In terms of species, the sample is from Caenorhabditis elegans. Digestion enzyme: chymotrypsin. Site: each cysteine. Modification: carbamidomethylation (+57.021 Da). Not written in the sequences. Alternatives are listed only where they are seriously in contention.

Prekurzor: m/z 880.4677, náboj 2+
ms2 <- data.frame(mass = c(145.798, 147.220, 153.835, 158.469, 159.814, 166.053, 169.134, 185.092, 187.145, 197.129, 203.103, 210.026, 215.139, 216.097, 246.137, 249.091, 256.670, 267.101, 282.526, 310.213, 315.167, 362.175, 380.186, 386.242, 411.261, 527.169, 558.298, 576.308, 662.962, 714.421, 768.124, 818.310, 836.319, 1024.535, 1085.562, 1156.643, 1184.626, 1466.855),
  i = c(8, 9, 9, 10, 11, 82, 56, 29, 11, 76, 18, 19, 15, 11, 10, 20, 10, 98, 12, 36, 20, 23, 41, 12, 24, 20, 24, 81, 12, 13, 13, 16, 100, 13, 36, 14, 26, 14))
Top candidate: NSLKSAIENAGVPVLTM[Oxidation] - 0.90
Error: +1.3 ppm
Explained intensity: 68%
Bonds covered: 7 of 16
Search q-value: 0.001
Neutral mass: 1758.921 Da
Cleavage: one end was not made by the enzyme
Residues the ladder does not order: N1-L3, K4-I7, E8-G11, P13-V14
Identified fragments: 166.053 [y_1]; 169.134 [internal VP-CO]; 187.145 [internal LT-CO]; 197.129 [internal VP]; 203.103 [y_2-CH4SO]; 215.139 [internal LT]; 249.091 [y_2-H2O]; 267.101 [y_2]; 310.213 [internal PVL]; 315.167 [b_3]; 362.175 [y_3-H2O]; 380.186 [y_3]; 411.261 [internal PVLT]; 558.298 [y_5-H2O]; 576.308 [y_5]; 714.421 [b_7]; 1085.562 [b_11]; 1156.643 [a_12]; 1184.626 [b_12]